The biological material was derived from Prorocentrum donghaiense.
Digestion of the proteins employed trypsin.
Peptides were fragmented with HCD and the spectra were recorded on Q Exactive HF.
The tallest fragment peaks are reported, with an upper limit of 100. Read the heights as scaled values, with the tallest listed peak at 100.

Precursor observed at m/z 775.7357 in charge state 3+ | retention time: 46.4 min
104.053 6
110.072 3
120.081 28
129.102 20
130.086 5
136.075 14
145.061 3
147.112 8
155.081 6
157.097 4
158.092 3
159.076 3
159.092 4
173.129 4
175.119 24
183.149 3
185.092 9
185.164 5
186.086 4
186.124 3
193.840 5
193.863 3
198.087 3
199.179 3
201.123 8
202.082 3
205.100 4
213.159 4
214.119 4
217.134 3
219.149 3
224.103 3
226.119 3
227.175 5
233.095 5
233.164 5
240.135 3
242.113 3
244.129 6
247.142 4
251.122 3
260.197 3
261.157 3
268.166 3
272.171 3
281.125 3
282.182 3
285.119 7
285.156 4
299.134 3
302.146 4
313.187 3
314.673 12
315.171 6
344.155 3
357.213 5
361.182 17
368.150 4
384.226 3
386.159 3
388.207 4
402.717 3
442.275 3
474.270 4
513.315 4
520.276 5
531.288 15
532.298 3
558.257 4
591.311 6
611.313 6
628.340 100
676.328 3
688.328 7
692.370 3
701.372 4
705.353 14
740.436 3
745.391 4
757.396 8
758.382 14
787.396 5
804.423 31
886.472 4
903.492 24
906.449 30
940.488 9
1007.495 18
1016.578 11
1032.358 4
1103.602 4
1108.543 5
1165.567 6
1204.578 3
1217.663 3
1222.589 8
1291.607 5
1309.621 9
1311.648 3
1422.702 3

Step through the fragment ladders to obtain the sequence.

The precursor at m/z 775.7357, charge 3+, has a neutral mass of 2324.185 Da.

y series, reading in from the C-terminus, initial value water plus a proton (19.018):
y1 175.119: +156.101 = R
y ion 361.182: +186.063 = possibly W, or A + D, or E + G
y ion 474.270: +113.088 = L/I
y ion 531.288: +57.018 = G
y ion 628.340: +97.052 = P
y ion 906.449: +278.109 = possibly D + Y, or F + M
y ion 1007.495: +101.046 = T
y ion 1108.543: +101.048 = T
y ion 1165.567: +57.024 = G
y ion 1222.589: +57.022 = G
y ion 1309.621: +87.032 = S
y ion 1422.702: +113.081 = L/I
Final y -> MH+: 902.49 = a gap, not read here

The b-ion series, read from the N-terminus, with a start of 1.007 (one proton):
b2 244.129: +243.122 = possibly D + K, or R + S
b3 357.213: +113.084 = L/I
b4 520.276: +163.063 = Y
b5 591.311: +71.035 = A
b6 705.353: +114.042 = N
b7 804.423: +99.070 = V
b8 903.492: +99.069 = V
b9 1016.578: +113.086 = L/I
b10 1103.602: +87.024 = S

The steps fix <243.122>LYANVVLSGGTT<278.109>PGL<186.063>R, where a mass stands for residues that they leave open. I and L are not distinguished.

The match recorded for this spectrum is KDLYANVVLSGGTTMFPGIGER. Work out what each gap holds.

243.122: KD, 243.122 by calculation
278.109: MF, 278.109 by calculation
186.063: GE, 186.064 by calculation
The peptide's calculated mass is 2324.183 Da.

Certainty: 0.99
Matched peaks: 628.340 is y6, 804.423 is b7, 906.449 is y8, 120.081 is immonium F, 175.119 is y1, 903.492 is b8, 1007.495 is y9, 361.182 is y3, 531.288 is y5, 758.382 is y7-NH3, 136.075 is immonium Y, 705.353 is b6, 314.673 is y6 2+, 1016.578 is b9, 1309.621 is y13, 757.396 is y7-H2O, 1222.589 is y12, 201.123 is int LS, 688.328 is b6-NH3, 155.081 is int PG, 591.311 is b5, 104.053 is immonium M, 611.313 is y6-NH3, 1165.567 is y11, 244.129 is b2, 1291.607 is y13-H2O, 787.396 is b7-NH3, 233.095 is int TM, 520.276 is b4, 185.164 is int VL-CO, 357.213 is b3, 1108.543 is y10, 214.119 is int NV, 1103.602 is b10, 213.159 is int VL, 701.372 is b14-H2O 2+, 388.207 is y7 2+, 205.100 is int TM-CO, 474.270 is y4, 886.472 is b8-NH3, 285.156 is int ANV, 186.086 is int AN, 173.129 is int LS-CO, 344.155 is y3-NH3, 159.076 is int GT, 158.092 is y1-NH3, 313.187 is int NVV, 202.082 is int SGG, 186.124 is int NV-CO, 226.119 is b2-H2O, 402.717 is b7 2+, 1204.578 is y12-H2O, 145.061 is int SG, 1422.702 is y14, 268.166 is int PGI, 384.226 is int ANVV